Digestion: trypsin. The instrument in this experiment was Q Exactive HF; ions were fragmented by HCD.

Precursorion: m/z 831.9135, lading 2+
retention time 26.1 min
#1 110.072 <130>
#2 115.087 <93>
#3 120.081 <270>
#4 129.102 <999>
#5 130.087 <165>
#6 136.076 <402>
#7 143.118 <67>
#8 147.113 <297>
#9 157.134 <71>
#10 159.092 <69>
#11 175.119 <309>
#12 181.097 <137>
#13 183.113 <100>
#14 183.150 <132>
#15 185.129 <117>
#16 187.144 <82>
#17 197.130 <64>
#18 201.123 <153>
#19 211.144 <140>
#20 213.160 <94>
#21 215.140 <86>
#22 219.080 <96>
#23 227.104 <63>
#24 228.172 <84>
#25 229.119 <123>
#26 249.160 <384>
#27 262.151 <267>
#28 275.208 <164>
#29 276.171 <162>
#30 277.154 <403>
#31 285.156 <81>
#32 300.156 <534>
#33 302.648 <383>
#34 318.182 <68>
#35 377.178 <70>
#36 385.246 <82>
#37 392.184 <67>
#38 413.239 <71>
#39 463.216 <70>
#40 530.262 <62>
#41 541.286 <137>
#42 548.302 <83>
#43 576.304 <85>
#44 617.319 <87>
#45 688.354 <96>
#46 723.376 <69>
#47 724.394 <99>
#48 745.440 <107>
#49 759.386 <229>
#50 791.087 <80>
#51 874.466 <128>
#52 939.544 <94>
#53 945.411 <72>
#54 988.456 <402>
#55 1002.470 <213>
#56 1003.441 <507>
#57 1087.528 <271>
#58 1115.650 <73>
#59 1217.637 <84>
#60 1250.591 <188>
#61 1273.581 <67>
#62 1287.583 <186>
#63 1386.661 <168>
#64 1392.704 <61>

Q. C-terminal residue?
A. Arginine, written R.

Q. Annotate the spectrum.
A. 175.119: y1 +R, 541.286: y5, 688.354: y6 +F, 759.386: y7 +A, 988.456: y9 +ND, 1087.528: y10 +V, 1250.591: y11 +Y, 185.129: b2 +LA, 300.156: b3 +D, 413.239: b4 +L, 576.304: b5 +Y, 157.134: a2, 385.246: a4, 392.184: int(DLY), 463.216: int(ADLY), 110.072: immonium H, 120.081: immonium F, 136.076: immonium Y

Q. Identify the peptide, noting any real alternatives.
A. LADLYVNDAFGTAHR
Probability: 0.99